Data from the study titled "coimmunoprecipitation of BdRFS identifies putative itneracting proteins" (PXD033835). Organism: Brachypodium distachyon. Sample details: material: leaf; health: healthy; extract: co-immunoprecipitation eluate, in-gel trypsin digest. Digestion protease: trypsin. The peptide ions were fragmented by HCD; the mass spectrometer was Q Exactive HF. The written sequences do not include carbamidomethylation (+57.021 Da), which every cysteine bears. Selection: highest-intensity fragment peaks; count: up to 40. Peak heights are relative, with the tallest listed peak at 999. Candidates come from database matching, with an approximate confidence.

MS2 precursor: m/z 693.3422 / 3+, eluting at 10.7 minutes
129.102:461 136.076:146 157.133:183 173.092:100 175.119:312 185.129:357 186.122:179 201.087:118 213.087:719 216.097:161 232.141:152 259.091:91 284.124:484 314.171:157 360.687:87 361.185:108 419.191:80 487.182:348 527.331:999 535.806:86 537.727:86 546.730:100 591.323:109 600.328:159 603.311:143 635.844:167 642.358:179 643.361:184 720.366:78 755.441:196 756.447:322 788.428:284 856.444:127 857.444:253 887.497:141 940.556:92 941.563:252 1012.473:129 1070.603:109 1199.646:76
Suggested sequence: MS(fo)GGDHIHAGTVVGKLEGER
Assignment confidence: 0.20
Could also be: MSGGDHIHAGT(fo)VVGKLEGER (confidence 0.15)
Positional isomers that this scan does not fully resolve.
Observed mass: 2077.005 Da
Ions assigned (top candidate):
* 175.119 = y1
* 361.185 = y3
* 537.727 = b11-H2O^2+
* 546.730 = b11^2+
* 603.311 = y5
* 788.428 = y7
* 887.497 = y8